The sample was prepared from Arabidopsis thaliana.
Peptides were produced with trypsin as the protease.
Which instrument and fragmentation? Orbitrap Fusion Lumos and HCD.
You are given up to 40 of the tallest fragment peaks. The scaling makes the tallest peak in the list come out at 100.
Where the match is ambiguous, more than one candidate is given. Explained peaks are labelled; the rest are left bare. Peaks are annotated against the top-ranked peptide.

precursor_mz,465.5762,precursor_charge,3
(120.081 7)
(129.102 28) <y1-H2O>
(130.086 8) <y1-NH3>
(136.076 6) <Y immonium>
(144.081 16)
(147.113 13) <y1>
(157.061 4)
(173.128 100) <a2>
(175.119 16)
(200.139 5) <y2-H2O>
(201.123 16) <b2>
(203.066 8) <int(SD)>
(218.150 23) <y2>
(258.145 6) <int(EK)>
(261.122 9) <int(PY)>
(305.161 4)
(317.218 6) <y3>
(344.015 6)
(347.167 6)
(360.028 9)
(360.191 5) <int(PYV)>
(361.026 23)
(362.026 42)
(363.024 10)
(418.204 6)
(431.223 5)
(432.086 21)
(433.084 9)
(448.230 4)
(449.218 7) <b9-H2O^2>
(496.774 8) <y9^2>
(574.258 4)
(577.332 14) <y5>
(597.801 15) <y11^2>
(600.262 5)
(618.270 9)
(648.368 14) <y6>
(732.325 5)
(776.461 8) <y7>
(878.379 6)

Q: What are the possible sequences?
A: SLSDSEKAPYVAK [high]

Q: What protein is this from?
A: High mobility group B protein 2 (HMGB2, O49596), residues 79 to 91; the same sequence is also encoded elsewhere (other genes: 4).

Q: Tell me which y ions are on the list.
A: y1, y2, y3, y5, y6, y7, y9 and y11.

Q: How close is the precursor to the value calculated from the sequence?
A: Referenced to the computed m/z of 465.5769, the error is -1.5 ppm.

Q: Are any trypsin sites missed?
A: Number missed: 1, directly after K7.